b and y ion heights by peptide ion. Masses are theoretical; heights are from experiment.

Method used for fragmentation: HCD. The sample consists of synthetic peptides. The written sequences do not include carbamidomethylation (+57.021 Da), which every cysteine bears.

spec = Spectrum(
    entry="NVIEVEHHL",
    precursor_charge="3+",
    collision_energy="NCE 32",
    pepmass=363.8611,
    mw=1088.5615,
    peaks=[(132.10,49,"y1+"),(269.16,100,"y2+"),(317.67,19,"y5++"),(406.22,36,"y3+"),(535.26,25,"y4+"),(634.33,43,"y5+"),(763.37,29,"y6+")]
)

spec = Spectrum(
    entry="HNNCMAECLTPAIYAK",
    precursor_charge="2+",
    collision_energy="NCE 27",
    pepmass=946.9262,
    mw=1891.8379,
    peaks=[(147.11,27,"y1+"),(218.15,40,"y2+"),(252.11,83,"b2+"),(366.15,18,"b3+"),(381.21,91,"y3+"),(494.30,22,"y4+"),(526.18,12,"b4+"),(616.24,39,"b10++"),(657.22,30,"b5+"),(662.39,100,"y6+"),(664.76,9,"b11++"),(700.28,16,"b12++"),(728.26,33,"b6+"),(763.43,26,"y7+"),(857.30,34,"b7+"),(1017.33,18,"b8+"),(1036.55,29,"y9+"),(1130.42,39,"b9+"),(1165.59,19,"y10+"),(1231.47,91,"b10+"),(1236.63,30,"y11+"),(1367.67,19,"y12+"),(1399.56,25,"b12+"),(1512.64,39,"b13+"),(1527.70,15,"y13+"),(1675.70,16,"b14+"),(1755.79,10,"y15+")]
)

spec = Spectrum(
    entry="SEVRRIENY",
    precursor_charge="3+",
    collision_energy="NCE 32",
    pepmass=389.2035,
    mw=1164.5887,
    peaks=[(182.08,25,"y1+"),(217.08,24,"b2+"),(314.68,25,"b5++"),(371.22,10,"b6++"),(435.74,77,"b7++"),(472.25,3,"b4+"),(475.26,11,"y7++"),(492.76,100,"b8++"),(539.79,4,"y8++")]
)

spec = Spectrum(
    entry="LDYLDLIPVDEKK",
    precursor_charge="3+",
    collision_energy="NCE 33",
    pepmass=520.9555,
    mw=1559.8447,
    peaks=[(147.11,14,"y1+"),(229.12,21,"b2+"),(275.21,6,"y2+"),(358.20,51,"y6++"),(392.18,27,"b3+"),(404.25,5,"y3+"),(414.74,3,"y7++"),(505.27,11,"b4+"),(519.28,11,"y4+"),(528.80,1,"y9++"),(585.34,3,"y10++"),(618.35,13,"y5+"),(620.29,28,"b5+"),(666.87,3,"y11++"),(715.40,100,"y6+"),(733.38,17,"b6+"),(828.48,6,"y7+"),(941.57,3,"y8+"),(943.51,3,"b8+"),(1056.59,5,"y9+")]
)

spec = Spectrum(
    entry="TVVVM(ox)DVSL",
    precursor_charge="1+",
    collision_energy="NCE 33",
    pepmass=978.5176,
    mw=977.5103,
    peaks=[(201.12,68,"b2+"),(219.13,6,"y2+"),(300.19,100,"b3+"),(399.26,30,"b4+"),(546.30,8,"b5+"),(661.32,22,"b6+"),(760.39,4,"b7+")]
)

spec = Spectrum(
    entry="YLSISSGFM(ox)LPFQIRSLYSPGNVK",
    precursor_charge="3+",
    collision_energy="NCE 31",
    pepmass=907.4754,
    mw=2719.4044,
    peaks=[(147.11,12,"y1+"),(246.18,4,"y2+"),(277.15,64,"b2+"),(364.19,59,"b3+"),(514.30,42,"y5+"),(601.33,17,"y6+"),(764.39,8,"y7+"),(803.44,60,"y14++"),(859.98,26,"y15++"),(933.50,22,"y16++"),(1007.03,12,"y17++"),(1035.55,42,"y18++"),(1079.06,46,"y19++"),(1122.58,100,"y20++"),(1179.12,8,"y21++"),(1222.64,48,"y22++"),(1605.87,20,"y14+")]
)

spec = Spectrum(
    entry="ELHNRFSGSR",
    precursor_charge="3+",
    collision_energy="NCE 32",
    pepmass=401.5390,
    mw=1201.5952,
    peaks=[(175.12,15,"y1+"),(319.17,14,"y3+"),(355.19,14,"y6++"),(406.20,15,"y4+"),(412.21,97,"y7++"),(480.74,100,"y8++"),(537.28,13,"y9++"),(553.27,14,"y5+")]
)

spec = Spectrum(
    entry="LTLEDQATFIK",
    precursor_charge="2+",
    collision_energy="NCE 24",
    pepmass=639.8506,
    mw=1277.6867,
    peaks=[(147.11,17,"y1+"),(215.14,73,"b2+"),(260.20,9,"y2+"),(328.22,3,"b3+"),(407.27,11,"y3+"),(457.27,10,"b4+"),(476.24,1,"y8++"),(508.31,14,"y4+"),(532.78,63,"y9++"),(572.29,5,"b5+"),(579.35,13,"y5+"),(583.31,21,"y10++"),(700.35,2,"b6+"),(707.41,14,"y6+"),(771.39,3,"b7+"),(822.44,58,"y7+"),(872.44,2,"b8+"),(951.48,79,"y8+"),(1019.50,3,"b9+"),(1064.56,100,"y9+"),(1132.59,3,"b10+"),(1165.61,21,"y10+")]
)

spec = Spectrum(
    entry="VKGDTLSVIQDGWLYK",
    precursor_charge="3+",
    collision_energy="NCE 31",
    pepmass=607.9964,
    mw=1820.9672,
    peaks=[(147.11,13,"y1+"),(228.17,4,"b2+"),(310.18,33,"y2+"),(351.20,3,"b7++"),(400.22,4,"b4+"),(400.73,2,"b8++"),(423.26,22,"y3+"),(455.23,5,"y7++"),(457.27,1,"b9++"),(501.27,7,"b5+"),(511.77,8,"y8++"),(609.34,7,"y4+"),(614.35,19,"b6+"),(666.36,42,"y5+"),(701.38,49,"b7+"),(781.39,70,"y6+"),(800.45,100,"b8+"),(909.45,89,"y7+"),(913.54,13,"b9+"),(1022.53,38,"y8+"),(1121.60,5,"y9+"),(1208.63,4,"y10+"),(1213.64,1,"b12+")]
)

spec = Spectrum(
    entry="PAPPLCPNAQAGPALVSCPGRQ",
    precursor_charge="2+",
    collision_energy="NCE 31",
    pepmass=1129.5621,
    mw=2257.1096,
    peaks=[(169.10,3,"b2+"),(266.15,1,"b3+"),(457.25,4,"y4+"),(476.29,1,"b5+"),(617.28,2,"y5+"),(636.32,4,"b6+"),(704.31,4,"y6+"),(803.38,2,"y7+"),(1045.52,10,"y20++"),(1046.51,100,"b10+"),(1084.56,1,"y10+"),(1141.58,2,"y11+"),(1212.62,2,"y12+"),(1340.67,1,"y13+"),(1525.75,1,"y15+"),(1622.81,3,"y16+")]
)

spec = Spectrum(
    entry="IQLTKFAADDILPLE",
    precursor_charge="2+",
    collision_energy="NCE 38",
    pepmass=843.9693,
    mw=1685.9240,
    peaks=[(148.06,7,"y1+"),(242.15,38,"b2+"),(261.14,49,"y2+"),(355.23,13,"b3+"),(358.20,100,"y3+"),(437.26,1,"b8++"),(456.28,7,"b4+"),(471.28,7,"y4+"),(494.78,1,"b9++"),(552.29,3,"b10++"),(584.38,3,"b5+"),(699.39,1,"y6+"),(731.45,7,"b6+"),(802.48,4,"b7+"),(873.52,2,"b8+"),(956.49,1,"y9+"),(988.55,2,"b9+"),(1103.56,12,"y10+"),(1103.57,12,"b10+"),(1216.66,4,"b11+"),(1329.74,1,"b12+")]
)

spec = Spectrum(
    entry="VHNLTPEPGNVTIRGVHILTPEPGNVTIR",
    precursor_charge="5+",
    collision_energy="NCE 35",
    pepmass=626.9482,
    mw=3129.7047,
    peaks=[(175.12,37,"y1+"),(237.13,100,"b2+"),(244.66,3,"y4++"),(283.16,3,"b5++"),(288.20,16,"y2+"),(331.68,3,"b6++"),(351.18,64,"b3+"),(378.72,46,"y7++"),(389.25,74,"y3+"),(464.26,33,"b4+"),(488.32,34,"y4+"),(491.77,4,"y9++"),(530.26,7,"b10++"),(562.31,4,"b16+++"),(565.31,44,"b5+"),(602.36,39,"y5+"),(608.00,14,"b17+++"),(645.69,4,"b18+++"),(659.38,55,"y6+"),(662.36,4,"b6+"),(756.44,90,"y7+"),(791.40,12,"b7+"),(793.43,14,"b15++"),(842.96,15,"b16++"),(885.48,5,"y8+"),(911.49,15,"b17++"),(948.51,6,"b27+++"),(982.53,42,"y9+"),(1075.10,4,"b20++"),(1083.58,7,"y10+"),(1170.66,4,"y22++"),(1196.66,10,"y11+"),(1309.75,3,"y12+"),(1446.81,3,"y13+")]
)

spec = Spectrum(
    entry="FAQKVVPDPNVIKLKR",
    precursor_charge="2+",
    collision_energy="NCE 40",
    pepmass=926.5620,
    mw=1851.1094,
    peaks=[(175.12,11,"y1+"),(219.11,12,"b2+"),(303.21,3,"y2+"),(347.17,17,"b3+"),(416.30,3,"y3+"),(475.27,4,"b4+"),(484.32,2,"y8++"),(544.39,3,"y4+"),(574.33,18,"b5+"),(590.36,1,"y10++"),(657.48,3,"y5+"),(673.40,3,"b6+"),(756.55,1,"y6+"),(967.64,100,"y8+"),(1082.67,2,"y9+"),(1179.72,22,"y10+"),(1278.79,9,"y11+"),(1377.86,5,"y12+"),(1505.95,1,"y13+")]
)